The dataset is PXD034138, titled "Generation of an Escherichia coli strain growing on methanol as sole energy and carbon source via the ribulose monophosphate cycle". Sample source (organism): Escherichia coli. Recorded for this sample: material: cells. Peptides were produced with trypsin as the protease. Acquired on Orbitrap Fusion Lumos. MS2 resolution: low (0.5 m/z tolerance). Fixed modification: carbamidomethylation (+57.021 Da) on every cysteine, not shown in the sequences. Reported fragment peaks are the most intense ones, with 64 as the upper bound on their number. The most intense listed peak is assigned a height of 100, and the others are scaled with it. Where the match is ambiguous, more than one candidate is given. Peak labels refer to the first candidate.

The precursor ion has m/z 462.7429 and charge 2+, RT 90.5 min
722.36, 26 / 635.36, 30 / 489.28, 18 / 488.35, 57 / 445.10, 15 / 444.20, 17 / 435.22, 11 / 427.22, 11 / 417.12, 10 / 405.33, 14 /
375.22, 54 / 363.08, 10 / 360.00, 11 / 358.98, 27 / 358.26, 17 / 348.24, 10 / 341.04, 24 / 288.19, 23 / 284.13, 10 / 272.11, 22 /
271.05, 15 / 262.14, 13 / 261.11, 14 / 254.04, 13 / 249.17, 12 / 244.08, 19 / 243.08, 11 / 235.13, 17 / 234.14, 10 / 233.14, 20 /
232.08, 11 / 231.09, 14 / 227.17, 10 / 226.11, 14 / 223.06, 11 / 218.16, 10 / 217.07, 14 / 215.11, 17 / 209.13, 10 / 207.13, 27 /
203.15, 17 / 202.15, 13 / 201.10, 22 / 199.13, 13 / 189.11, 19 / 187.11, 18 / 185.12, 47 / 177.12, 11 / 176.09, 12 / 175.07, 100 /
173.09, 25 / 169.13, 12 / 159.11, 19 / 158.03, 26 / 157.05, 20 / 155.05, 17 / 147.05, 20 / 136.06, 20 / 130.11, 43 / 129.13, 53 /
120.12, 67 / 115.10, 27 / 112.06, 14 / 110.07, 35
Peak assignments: 288.19 (y2) | 375.22 (y3) | 488.35 (y4) | 635.36 (y5) | 722.36 (y6) | 405.33 (y7 2+) | 203.15 (b2) | 157.05 (y1-H2O) | 158.03 (y1-NH3) | 185.12 (b2-H2O) | 272.11 (b3-H2O) | 175.07 (y1 or a2) | 120.12 (imm. F) | 489.28 (y4 iso1)
Call: DSSFLSLR
How sure: very high
Chemical formula: C40H65N11O14
Calculated monoisotopic mass: 923.4712 Da
Intensity explained: 38%
Bond coverage: 6 of 7
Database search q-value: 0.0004
Protein: L-seryl-tRNA(Sec) selenium transferase (selA, P0A822)
Residues: 21-28
Organism: Escherichia coli
Measured neutral mass: 923.471 Da
Order not fixed by the main ion series: L7-R8